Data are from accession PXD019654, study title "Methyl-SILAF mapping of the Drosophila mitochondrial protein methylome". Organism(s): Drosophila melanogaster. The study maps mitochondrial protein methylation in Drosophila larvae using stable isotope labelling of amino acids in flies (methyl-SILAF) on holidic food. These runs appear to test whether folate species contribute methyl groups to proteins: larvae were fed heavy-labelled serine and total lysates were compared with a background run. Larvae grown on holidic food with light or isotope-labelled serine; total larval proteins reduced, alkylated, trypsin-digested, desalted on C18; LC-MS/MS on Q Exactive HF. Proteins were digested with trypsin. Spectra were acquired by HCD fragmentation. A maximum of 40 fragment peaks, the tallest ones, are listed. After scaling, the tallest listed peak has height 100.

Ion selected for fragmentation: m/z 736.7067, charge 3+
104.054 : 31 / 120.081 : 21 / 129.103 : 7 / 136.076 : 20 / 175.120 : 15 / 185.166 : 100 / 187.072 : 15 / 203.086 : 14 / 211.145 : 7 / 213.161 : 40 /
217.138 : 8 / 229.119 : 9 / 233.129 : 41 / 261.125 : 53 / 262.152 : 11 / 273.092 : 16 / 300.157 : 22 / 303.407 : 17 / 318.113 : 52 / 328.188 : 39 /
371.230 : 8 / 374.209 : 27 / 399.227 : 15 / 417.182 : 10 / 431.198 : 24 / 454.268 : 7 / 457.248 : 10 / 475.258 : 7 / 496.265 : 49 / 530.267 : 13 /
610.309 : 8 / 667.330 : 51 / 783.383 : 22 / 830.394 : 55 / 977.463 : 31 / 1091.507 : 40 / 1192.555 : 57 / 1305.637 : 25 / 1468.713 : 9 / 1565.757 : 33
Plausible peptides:
1. VLDAMLPYLTNFYGNPHSR | confident
Precursor error: +6.7 ppm | Matched intensity: 93% | Backbone bonds with an ion: 16 of 18 | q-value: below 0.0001 | Organism: Drosophila melanogaster | Observed mass: 2207.098 Da | Order not fixed by the main ion series: V1-L2, P16-H17
Assignments: {"175.120": "y1", "262.152": "y2", "496.265": "y4", "610.309": "y5", "667.330": "y6", "830.394": "y7", "977.463": "y8", "1091.507": "y9", "1192.555": "y10", "1305.637": "y11", "1468.713": "y12", "1565.757": "y13", "783.383": "y13++", "213.161": "b2", "328.188": "b3", "399.227": "b4", "530.267": "b5", "185.166": "a2", "371.230": "a4", "187.072": "int DA", "203.086": "int AM", "211.145": "int LP", "229.119": "int LD", "233.129": "int PY-CO", "261.125": "int PY", "300.157": "int LDA", "318.113": "int DAM", "374.209": "int LPY", "431.198": "int LDAM", "475.258": "int PYLT", "104.054": "M immonium", "120.081": "F immonium", "136.076": "Y immonium"}